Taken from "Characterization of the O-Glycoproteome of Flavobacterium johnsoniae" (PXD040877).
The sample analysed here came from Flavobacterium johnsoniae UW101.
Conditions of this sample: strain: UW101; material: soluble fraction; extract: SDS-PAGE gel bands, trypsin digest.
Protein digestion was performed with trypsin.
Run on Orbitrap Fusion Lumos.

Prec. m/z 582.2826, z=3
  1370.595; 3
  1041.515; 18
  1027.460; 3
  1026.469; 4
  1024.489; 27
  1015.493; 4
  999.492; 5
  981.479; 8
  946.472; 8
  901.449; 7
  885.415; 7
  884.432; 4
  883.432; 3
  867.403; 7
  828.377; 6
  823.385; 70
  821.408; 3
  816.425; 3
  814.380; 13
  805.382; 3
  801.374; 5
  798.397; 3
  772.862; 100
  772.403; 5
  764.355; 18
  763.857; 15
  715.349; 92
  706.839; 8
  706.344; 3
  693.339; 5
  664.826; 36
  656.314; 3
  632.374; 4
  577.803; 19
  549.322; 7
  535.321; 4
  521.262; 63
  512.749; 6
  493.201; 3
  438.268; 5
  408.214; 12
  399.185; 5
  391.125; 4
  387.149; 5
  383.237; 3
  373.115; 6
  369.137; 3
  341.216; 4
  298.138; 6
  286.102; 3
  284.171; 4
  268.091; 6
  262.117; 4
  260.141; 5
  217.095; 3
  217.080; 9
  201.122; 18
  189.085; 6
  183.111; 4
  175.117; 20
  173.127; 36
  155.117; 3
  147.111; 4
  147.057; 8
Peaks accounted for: 175.117 y1, 549.322 y4, 408.214 y6 2+, 1041.515 y8, 521.262 y8 2+, 577.803 y9 2+, 664.826 y10 2+, 715.349 y11 2+, 772.862 y12 2+, 823.385 y13 2+, 201.122 b2, 801.374 b7, 798.397 y6-NH3, 1024.489 y8-NH3, 512.749 y8-NH3 2+, 656.314 y10-NH3 2+, 706.344 y11-H2O 2+, 706.839 y11-NH3 2+, 763.857 y12-H2O 2+, 764.355 y12-NH3 2+, 814.380 y13-H2O 2+, 183.111 b2-H2O, 298.138 b3-H2O, 399.185 b4-H2O, 173.127 a2, 189.085 int. TD-CO, 217.080 int. TD, 373.115 int. DTC[+71.0371]-H2O, 391.125 int. DTC[+71.0371], 493.201 int. PEHE
Candidate sequences: {"VTDTC[+71.0371]IPEHEAFRR": "fairly high"}
PTMs: propionamide on C5
Calculated mass: 1743.8363 Da
Precursor mass error: -5.9 ppm
Intensity explained: 80%
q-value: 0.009
Organism: Flavobacterium johnsoniae
Precursor neutral mass: 1743.826 Da
Order taken from the database: H9-E10, A11-R13